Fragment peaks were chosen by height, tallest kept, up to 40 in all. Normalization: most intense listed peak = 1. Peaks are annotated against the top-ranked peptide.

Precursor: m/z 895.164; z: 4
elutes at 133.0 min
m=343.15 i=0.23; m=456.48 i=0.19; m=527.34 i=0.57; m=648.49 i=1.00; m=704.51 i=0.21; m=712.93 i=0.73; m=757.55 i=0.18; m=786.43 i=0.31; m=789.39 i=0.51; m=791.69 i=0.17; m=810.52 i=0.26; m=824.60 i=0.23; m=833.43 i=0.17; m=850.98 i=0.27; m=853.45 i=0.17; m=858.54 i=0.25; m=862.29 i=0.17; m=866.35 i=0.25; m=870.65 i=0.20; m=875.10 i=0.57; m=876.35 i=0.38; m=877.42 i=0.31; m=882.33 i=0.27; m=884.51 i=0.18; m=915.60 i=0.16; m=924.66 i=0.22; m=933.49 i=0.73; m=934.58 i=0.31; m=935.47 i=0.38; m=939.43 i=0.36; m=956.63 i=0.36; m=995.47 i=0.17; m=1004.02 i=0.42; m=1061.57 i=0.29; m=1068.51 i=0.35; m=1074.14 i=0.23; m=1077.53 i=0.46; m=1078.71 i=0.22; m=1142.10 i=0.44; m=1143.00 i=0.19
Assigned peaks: 789.39 y7 | 876.35 y8 | 933.49 y9 | 1061.57 y11 | 875.10 y18^2 | 1004.02 y20^2 | 1077.53 y21^2 | 1142.10 y22^2 | 456.48 b2 | 527.34 b3 | 810.52 b6 | 1068.51 b8 | 850.98 b13^2 | 343.15 y3 or b1 | 939.43 b7 or y19^2 | 934.58 y9 M+1
Interpretation: (tmt)-ILAPGEEENLEFEEDEEEGGAGAGSPDSFPAR 90%
Modifications: a TMT 6/10/11-plex tag on the N-terminus
Chemical formula: C150[13C]4H230N37[15N]O60
Share of listed intensity explained: 49%
Bond coverage: 13 of 31
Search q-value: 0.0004
Source protein: Axin interactor, dorsalization-associated protein (AIDA, Q96BJ3)
Location: 120-151
Precursor neutral mass: 3576.627 Da
Residues whose order the peaks leave open: I1-L2, P4-E6, N9-L10, D15-A21, G22-A23, P26-R32

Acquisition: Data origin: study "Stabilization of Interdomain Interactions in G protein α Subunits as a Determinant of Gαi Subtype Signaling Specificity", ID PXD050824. This sample is of Homo sapiens origin. Proteolytic enzyme: trypsin. MS2 spectra: CID, acquired on Orbitrap Fusion. The fragment scans are low resolution (about ±0.5 m/z).